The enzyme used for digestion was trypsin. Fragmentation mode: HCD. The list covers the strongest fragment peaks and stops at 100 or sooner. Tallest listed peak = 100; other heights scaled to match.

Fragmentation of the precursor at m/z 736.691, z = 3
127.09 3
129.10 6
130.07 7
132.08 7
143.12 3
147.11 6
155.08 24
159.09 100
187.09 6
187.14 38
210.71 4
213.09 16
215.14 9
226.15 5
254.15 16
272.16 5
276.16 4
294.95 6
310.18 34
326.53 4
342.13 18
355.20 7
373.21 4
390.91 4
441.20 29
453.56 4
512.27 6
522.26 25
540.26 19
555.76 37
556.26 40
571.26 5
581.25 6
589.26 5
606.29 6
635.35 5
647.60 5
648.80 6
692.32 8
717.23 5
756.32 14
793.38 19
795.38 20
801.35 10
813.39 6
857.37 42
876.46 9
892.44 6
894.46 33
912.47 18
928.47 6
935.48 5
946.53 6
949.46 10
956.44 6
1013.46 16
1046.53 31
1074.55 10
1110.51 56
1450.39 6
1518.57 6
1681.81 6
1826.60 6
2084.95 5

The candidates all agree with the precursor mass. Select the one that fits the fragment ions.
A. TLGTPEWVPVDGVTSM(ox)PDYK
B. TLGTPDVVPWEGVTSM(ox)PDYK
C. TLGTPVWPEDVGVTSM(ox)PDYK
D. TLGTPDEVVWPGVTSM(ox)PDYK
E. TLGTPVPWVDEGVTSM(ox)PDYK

Answer: D
Matched ions (b and y): 10 for A, 10 for B, 10 for C, 15 for D and 10 for E.

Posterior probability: 99%
Annotated peaks:
imm W	159.09
y10	1110.51
y7	857.37
y10(2+) iso1	556.26
a2	187.14
y10(2+)	555.76
y2	310.18
b9-H2O	894.46
int. PDEV	441.20
y4	522.26
int. PG	155.08
b8-H2O	795.38
int. PDEVV	540.26
b9	912.47
int. PDE	342.13
b3-H2O	254.15
y9	1013.46
int. PD	213.09
y6	756.32
y9-CH4SO	949.46
b2	215.14
y6-CH4SO	692.32
b4-H2O	355.20
y11(2+)	648.80
y1	147.11
b8	813.39
y1-H2O	129.10
y8-CH4SO	892.44
y8	956.44
b3	272.16
int. PGVTSM(ox)	589.26
b4	373.21
int. PG-CO	127.09